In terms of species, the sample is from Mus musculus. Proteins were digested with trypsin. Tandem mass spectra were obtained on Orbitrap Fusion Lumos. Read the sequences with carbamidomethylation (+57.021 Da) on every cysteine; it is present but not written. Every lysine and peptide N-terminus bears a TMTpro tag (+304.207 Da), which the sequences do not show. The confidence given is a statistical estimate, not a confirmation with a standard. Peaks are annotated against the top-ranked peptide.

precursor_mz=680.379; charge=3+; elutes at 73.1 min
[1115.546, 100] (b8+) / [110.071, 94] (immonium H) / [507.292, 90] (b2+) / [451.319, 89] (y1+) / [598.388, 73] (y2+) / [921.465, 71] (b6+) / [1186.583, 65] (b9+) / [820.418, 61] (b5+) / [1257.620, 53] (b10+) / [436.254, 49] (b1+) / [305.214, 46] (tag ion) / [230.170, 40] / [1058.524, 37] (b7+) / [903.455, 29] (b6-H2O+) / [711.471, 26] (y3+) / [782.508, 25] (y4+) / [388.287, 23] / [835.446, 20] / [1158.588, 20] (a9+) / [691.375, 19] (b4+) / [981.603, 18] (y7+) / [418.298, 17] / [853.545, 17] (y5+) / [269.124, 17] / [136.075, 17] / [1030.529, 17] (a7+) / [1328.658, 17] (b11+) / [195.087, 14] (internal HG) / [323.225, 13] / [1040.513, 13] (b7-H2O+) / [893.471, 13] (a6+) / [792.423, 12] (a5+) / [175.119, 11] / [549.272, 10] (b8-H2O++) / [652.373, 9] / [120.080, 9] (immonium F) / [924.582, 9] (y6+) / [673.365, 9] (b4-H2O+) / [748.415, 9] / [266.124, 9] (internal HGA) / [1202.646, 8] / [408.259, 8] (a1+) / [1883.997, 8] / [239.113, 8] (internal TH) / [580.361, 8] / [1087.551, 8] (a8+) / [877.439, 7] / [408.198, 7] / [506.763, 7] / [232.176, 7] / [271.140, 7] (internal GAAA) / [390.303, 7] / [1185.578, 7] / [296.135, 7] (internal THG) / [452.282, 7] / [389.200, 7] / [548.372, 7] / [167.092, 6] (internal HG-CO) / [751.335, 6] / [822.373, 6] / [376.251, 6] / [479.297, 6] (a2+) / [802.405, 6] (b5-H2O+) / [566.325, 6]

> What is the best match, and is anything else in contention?
MAPSETHGAAAIFK
Assignment confidence: almost certain